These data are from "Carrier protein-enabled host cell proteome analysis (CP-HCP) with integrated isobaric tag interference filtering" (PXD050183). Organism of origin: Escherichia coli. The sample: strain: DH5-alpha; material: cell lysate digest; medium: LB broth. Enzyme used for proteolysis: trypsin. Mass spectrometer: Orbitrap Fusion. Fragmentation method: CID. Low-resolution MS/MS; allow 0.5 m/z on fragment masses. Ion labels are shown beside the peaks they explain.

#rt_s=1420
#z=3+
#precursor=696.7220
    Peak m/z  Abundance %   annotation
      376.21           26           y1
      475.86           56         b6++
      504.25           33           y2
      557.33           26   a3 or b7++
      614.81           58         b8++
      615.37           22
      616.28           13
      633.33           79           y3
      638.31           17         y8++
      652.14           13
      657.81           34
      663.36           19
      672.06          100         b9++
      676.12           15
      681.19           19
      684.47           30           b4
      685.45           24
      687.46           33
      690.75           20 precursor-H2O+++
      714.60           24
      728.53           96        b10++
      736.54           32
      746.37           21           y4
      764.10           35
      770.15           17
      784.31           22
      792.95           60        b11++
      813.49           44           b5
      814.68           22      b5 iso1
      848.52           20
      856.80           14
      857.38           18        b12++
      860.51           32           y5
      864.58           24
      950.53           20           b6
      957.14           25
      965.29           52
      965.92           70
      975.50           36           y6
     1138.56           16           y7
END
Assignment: (+229.16)-EILVEHYDNIEQK(+229.16)
How sure: firm
Mods: a TMT 6/10/11-plex tag on the N-terminus and a TMT 6/10/11-plex tag on K13 | Molecular formula: C88[13C]8H152N20[15N]2O29 | Explained intensity: 60% | Cleavages seen: 9 of 12 | Precursor neutral mass: 2087.144 Da